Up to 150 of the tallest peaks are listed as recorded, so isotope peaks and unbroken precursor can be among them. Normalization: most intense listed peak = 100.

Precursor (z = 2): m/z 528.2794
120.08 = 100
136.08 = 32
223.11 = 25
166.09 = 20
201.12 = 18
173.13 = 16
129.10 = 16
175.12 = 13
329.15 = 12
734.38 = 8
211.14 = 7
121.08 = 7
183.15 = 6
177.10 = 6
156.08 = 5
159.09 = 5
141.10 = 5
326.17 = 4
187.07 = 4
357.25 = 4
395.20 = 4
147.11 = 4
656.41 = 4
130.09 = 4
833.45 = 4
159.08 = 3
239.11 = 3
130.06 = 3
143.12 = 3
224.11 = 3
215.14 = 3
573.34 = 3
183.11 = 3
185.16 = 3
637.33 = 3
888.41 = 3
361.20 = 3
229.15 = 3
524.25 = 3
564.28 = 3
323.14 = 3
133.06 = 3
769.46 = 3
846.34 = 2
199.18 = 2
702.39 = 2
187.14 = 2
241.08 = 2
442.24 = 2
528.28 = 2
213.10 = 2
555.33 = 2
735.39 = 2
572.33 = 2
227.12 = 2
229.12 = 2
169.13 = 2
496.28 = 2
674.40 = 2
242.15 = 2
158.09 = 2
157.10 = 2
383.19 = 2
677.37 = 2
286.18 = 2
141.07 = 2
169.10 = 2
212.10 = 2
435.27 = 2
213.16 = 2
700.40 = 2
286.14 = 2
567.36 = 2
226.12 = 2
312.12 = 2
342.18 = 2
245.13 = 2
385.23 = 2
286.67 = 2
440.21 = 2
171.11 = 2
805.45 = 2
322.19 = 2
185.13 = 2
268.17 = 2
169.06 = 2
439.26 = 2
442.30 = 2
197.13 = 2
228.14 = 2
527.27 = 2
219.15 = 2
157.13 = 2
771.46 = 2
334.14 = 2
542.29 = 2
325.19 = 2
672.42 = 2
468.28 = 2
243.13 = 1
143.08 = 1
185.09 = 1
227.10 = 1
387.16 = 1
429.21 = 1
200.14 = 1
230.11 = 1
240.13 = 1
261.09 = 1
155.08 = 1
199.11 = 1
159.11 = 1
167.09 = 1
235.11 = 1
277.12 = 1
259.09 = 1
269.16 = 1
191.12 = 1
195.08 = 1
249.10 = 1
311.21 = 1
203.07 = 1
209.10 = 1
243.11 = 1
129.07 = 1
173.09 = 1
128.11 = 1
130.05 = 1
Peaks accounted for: 223.11 (y2), 239.11 (b2), 564.28 (b5), 677.37 (b6), 734.38 (b7), 833.45 (b8), 702.39 (y7-H2O), 805.45 (a8), 528.28 (precursor++), 326.17 (int(PEV)), 439.26 (int(PEVI)), 496.28 (int(PEVIG)), 120.08 (F immonium), 121.08 (F immonium isotope), 224.11 (y2 isotope), 735.39 (b7 isotope)
Best candidate: THPEVIGVFG
P(correct): 35%
Other possibilities: other (confidence 65%)
Observed mass: 1054.544 Da

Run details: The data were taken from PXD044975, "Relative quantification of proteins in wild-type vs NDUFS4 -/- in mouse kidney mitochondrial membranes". The sample analysed here came from Mus musculus. Protease used: trypsin. Acquired on Q Exactive HF with HCD.